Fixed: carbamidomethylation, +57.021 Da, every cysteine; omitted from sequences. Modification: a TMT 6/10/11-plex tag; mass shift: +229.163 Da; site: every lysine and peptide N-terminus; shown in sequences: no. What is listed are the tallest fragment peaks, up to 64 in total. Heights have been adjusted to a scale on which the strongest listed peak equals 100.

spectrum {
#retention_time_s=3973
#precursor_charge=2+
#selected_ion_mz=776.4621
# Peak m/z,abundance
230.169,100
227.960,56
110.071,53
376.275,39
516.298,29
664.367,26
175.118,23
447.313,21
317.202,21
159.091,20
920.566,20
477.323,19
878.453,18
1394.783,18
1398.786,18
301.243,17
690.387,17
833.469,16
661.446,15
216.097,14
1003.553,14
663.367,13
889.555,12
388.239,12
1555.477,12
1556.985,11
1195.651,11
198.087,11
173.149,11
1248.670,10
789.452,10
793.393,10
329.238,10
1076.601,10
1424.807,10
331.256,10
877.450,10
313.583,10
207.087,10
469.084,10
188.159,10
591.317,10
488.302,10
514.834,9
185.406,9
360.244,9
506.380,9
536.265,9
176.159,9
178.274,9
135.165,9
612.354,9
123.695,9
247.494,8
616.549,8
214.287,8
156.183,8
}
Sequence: SAQFLGIETK (confidence 99%)
PTMs: only the fixed ones
Bond coverage: 7 of 9
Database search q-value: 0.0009
Neutral mass: 1550.910 Da
Labelled peaks: 230.169 is intact tag; 317.202 is b1; 360.244 is a2; 376.275 is y1; 388.239 is b2; 477.323 is y2; 488.302 is a3; 516.298 is b3; 663.367 is b4; 833.469 is b6; 889.555 is y6

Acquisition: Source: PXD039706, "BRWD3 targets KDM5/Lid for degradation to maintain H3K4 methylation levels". Sample organism: Drosophila melanogaster. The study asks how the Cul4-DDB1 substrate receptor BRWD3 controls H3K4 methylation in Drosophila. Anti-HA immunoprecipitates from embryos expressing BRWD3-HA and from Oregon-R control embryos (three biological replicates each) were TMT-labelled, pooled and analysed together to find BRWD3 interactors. Recorded for this sample: material: embryos; time: 18-24 h after egg laying; extract: anti-HA immunoprecipitation; mixed conditions: BRWD3-HA IP and Oregon-R control IP, 3 replicates each. The protein sample was treated with trypsin for digestion. Fragment spectra were generated by HCD and measured on Orbitrap Fusion.